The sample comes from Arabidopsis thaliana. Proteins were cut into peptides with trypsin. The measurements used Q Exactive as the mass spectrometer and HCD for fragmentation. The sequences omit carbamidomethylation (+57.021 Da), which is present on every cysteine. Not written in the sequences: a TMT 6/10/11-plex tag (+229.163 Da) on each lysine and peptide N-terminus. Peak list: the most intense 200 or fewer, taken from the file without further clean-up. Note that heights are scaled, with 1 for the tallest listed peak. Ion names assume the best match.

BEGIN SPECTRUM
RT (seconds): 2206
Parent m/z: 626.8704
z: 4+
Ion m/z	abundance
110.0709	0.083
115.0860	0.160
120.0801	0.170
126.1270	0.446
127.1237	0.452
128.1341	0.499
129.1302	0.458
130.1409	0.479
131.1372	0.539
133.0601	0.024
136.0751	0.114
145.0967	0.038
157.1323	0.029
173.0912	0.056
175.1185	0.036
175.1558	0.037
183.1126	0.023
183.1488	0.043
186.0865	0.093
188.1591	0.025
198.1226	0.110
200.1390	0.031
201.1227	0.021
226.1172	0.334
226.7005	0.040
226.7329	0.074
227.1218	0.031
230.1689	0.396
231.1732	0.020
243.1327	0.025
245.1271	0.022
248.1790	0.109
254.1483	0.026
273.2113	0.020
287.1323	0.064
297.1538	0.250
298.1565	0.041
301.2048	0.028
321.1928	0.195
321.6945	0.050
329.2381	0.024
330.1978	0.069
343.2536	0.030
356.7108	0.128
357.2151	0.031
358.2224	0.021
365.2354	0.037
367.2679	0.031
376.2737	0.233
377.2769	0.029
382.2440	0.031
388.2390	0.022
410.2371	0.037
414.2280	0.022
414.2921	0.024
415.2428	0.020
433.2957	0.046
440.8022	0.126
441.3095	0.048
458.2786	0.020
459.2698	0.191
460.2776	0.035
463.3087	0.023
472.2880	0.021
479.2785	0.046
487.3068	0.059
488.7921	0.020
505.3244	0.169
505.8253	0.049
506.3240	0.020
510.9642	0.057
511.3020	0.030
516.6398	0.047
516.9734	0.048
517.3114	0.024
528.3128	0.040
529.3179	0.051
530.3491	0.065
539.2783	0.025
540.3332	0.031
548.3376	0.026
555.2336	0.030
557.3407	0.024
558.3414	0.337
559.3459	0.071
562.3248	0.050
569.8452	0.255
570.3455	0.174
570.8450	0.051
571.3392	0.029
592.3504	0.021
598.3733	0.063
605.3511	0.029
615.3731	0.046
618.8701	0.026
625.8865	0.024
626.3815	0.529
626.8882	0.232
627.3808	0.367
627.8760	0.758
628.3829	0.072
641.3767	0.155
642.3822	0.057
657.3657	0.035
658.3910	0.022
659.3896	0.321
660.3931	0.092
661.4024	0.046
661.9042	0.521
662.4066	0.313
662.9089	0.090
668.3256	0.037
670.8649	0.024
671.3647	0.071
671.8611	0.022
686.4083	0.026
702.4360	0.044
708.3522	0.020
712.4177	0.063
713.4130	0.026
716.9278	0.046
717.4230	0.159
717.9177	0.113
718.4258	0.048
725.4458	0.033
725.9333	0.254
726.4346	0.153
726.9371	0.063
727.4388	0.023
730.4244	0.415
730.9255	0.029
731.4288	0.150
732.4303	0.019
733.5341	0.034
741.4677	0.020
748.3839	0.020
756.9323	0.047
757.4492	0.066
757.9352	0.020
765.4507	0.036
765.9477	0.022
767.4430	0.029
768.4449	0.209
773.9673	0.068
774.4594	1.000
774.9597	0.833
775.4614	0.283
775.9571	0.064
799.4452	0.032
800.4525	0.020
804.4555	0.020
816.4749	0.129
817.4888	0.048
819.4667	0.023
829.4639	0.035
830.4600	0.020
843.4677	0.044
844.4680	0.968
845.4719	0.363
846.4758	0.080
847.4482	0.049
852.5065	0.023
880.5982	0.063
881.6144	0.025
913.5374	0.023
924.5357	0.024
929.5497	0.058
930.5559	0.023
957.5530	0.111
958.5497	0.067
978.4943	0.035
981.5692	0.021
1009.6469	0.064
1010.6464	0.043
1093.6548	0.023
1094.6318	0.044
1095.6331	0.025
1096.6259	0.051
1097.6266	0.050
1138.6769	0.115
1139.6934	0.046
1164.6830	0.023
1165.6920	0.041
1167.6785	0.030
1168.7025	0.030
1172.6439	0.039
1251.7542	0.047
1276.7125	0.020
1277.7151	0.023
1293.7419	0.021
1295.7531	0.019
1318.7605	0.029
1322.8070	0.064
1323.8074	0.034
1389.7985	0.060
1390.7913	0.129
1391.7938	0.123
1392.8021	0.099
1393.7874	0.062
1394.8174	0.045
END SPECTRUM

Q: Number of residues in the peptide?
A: It contains 17 residues.

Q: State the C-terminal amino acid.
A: Lysine, i.e. K.

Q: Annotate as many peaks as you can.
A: 376.2737 = y1 +K, 733.5341 = y2 +K, 367.2679 = y2^2, 880.5982 = y3 +F, 440.8022 = y3^2, 1009.6469 = y4 +E, 505.3244 = y4^2, 1138.6769 = y5 +E, 569.8452 = y5^2, 1251.7542 = y6 +I, 1322.8070 = y7 +A, 661.9042 = y7^2, 725.9333 = y8^2 +Q, 774.4594 = y9^2 +P, 516.6398 = y9^3, 592.3504 = y11^3 +NI, 301.2048 = b1 +A, 459.2698 = b3 +GT, 558.3414 = b4 +V, 659.3896 = b5 +T, 730.4244 = b6 +A, 844.4680 = b7 +N, 957.5530 = b8 +I, 716.9278 = y8-H2O^2, 717.4230 = y8-NH3^2, 765.4507 = y9-H2O^2, 540.3332 = b4-H2O, 641.3767 = b5-H2O, 712.4177 = b6-H2O, 273.2113 = a1, 530.3491 = a4, 702.4360 = a6, 816.4749 = a7, 929.5497 = a8, 145.0967 = internal TA-CO, 173.0912 = internal TA, 183.1126 = internal TV-H2O, 186.0865 = internal AN, 198.1226 = internal PQ-CO, 201.1227 = internal TV, 226.1172 = internal PQ, 243.1327 = internal IE, 287.1323 = internal TAN, 297.1538 = internal PQA, 410.2371 = internal IPQA, 539.2783 = internal PQAIE, 668.3256 = internal PQAIEE, 120.0801 = imm F, 230.1689 = tag ion, 126.1270 = reporter ion, 127.1237 = reporter ion, 128.1341 = reporter ion, 129.1302 = reporter ion, 130.1409 = reporter ion, 131.1372 = reporter ion, 227.1218 = internal PQ iso1, 231.1732 = tag ion iso1, 298.1565 = internal PQA iso1, 377.2769 = y1 iso1, 441.3095 = y3^2 iso1, 460.2776 = b3 iso1, 505.8253 = y4^2 iso1, 506.3240 = y4^2 iso2, 516.9734 = y9^3 iso1, 517.3114 = y9^3 iso2, 559.3459 = b4 iso1, 570.3455 = y5^2 iso1, 570.8450 = y5^2 iso2, 571.3392 = y5^2 iso3, 642.3822 = b5-H2O iso1, 660.3931 = b5 iso1, 661.4024 = b5 iso2, 662.4066 = y7^2 iso1, 662.9089 = y7^2 iso2, 713.4130 = b6-H2O iso1, 717.9177 = y8-NH3^2 iso1, 718.4258 = y8-NH3^2 iso2, 726.4346 = y8^2 iso1, 726.9371 = y8^2 iso2, 727.4388 = y8^2 iso3, 731.4288 = b6 iso1, 732.4303 = b6 iso2, 765.9477 = y9-H2O^2 iso1, 774.9597 = y9^2 iso1, 775.4614 = y9^2 iso2, 775.9571 = y9^2 iso3, 817.4888 = a7 iso1, 845.4719 = b7 iso1, 846.4758 = b7 iso2, 881.6144 = y3 iso1, 930.5559 = a8 iso1, 958.5497 = b8 iso1, 1010.6464 = y4 iso1, 1139.6934 = y5 iso1, 1323.8074 = y7 iso1

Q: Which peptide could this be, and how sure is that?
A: {"AGTVTANIPQAIEEFKK": "near certain"}